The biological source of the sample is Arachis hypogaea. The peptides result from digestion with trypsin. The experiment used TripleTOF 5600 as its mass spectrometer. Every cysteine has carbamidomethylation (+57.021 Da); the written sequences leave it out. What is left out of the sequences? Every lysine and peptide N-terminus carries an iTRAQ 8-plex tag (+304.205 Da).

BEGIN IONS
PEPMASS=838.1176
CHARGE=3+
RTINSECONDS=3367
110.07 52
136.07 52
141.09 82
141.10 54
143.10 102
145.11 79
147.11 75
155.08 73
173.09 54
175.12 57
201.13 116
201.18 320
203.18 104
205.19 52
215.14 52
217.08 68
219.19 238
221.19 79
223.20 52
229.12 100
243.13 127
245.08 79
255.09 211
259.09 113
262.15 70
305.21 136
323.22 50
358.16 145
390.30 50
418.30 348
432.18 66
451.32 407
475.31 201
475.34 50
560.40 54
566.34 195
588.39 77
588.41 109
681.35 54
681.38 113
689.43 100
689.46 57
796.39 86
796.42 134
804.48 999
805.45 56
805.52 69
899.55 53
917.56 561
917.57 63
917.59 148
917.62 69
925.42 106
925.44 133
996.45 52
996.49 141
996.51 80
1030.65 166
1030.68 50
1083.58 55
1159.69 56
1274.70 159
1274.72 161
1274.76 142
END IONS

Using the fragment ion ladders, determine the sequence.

Neutral mass 2511.331 Da (precursor m/z 838.1176, 3+).

The y-ion series, read from the C-terminus, with a start of 19.018 (water plus a proton):
y1 451.32: +432.30 = K(+304.21)
y2 566.34: +115.02 = D
y3 681.38: +115.04 = D
y5 925.44: +244.06 = possibly D + E
y6 996.49: +71.05 = A
The gap from the last y ion to the whole peptide (MH+) is 1515.85, which corresponds to unidentified residues

With a proton (1.007) as the starting point, the b ladder from the N-terminus reads:
b1 418.30: +417.29 = L/I with the terminal +304.21
b2 475.31: +57.01 = G
b3 588.41: +113.10 = L/I
b4 689.46: +101.05 = T
b5 804.48: +115.02 = D
b6 917.56: +113.08 = L/I
b7 1030.65: +113.09 = L/I
b8 1159.69: +129.04 = E
b9 1274.72: +115.03 = D

From b 1274.72, y 996.49 and the neutral mass: 242.14 = possibly E + L/I

Together the steps give LGLTDLLED<242.14>A<244.06>DDK, with each open stretch written as its mass. Leu and Ile weigh the same, so both are written L.

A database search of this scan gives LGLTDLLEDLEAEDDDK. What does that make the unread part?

Gap 242.14 -> LE (242.127)
Gap 244.06 -> ED (244.070)
Whole peptide: calculated 2511.305 Da, measured 2511.331.

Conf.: 0.90
Fragment annotation: 451.32 y1, 566.34 y2, 681.38 y3, 796.39 y4, 925.44 y5, 996.49 y6, 418.30 b1, 475.31 b2, 588.41 b3, 689.46 b4, 804.48 b5, 917.56 b6, 1030.65 b7, 1159.69 b8, 1274.72 b9, 899.55 b6-H2O, 390.30 a1, 560.40 a3, 215.14 internal LT, 243.13 internal LE, 245.08 internal ED, 358.16 internal LED